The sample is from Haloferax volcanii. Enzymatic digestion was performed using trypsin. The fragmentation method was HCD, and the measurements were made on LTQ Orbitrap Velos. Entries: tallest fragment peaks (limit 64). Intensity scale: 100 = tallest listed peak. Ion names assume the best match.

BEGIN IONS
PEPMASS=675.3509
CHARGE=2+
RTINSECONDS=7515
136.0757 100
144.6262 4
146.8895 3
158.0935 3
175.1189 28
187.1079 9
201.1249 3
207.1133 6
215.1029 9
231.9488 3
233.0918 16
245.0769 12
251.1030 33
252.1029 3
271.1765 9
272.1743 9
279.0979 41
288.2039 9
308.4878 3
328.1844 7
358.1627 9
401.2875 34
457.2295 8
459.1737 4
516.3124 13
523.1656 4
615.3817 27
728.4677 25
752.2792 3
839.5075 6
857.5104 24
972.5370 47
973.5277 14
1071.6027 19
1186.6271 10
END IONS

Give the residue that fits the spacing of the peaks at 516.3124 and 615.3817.
The observed gap, 99.0693, agrees with the residue mass of valine (V), 99.0684.

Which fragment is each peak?
ion	m/z
Imm-Y	136.0757
y1-NH3	158.0935
y1	175.1189
internal DV-CO	187.1079
internal DV	215.1029
internal DE	245.0769
a2	251.1030
y2-NH3	271.1765
b2	279.0979
y2	288.2039
internal IVD	328.1844
internal DEI	358.1627
y3	401.2875
internal VDEI	457.2295
internal DVDE	459.1737
y4	516.3124
y5	615.3817
y6	728.4677
y7-H2O	839.5075
y7	857.5104
y8	972.5370
y9	1071.6027
y10	1186.6271

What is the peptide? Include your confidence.
YDVDEIVDILR (near certain)

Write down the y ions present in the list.
y1, y2, y3, y4, y5, y6, y7, y8, y9 and y10.

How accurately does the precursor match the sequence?
From the calculated m/z, 675.3510, an error of -0.1 ppm follows.